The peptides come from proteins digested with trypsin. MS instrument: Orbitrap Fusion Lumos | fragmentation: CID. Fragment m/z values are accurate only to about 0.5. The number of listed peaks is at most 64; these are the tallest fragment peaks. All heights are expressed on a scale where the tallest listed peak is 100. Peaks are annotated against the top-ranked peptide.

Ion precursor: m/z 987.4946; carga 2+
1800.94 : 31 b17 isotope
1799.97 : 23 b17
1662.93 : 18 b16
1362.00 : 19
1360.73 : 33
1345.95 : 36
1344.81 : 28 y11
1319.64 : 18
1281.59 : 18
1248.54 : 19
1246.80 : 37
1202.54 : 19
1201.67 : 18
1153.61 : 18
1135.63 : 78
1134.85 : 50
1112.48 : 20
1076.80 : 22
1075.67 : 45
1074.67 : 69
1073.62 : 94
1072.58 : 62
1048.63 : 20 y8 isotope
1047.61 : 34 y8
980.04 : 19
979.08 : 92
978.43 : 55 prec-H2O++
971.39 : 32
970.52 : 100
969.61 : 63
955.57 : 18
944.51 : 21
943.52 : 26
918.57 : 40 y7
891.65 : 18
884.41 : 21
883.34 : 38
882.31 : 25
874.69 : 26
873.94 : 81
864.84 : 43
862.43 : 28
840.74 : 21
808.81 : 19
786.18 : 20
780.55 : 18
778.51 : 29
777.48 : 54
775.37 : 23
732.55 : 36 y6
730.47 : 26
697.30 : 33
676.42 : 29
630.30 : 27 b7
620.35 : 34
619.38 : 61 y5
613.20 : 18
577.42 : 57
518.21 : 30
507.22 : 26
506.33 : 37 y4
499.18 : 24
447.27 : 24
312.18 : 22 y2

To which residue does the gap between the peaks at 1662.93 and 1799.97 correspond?
The spacing comes out at 137.04. That corresponds to histidine (H), residue mass 137.06.

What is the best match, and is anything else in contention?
{"IDESAGGPISEWILGHHR": 0.99}

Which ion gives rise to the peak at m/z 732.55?
It is y6 at m/z 732.55: the last 6 residues (ILGHHR), charge 1+.

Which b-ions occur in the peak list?
b7, b16 and b17.

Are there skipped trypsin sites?
No.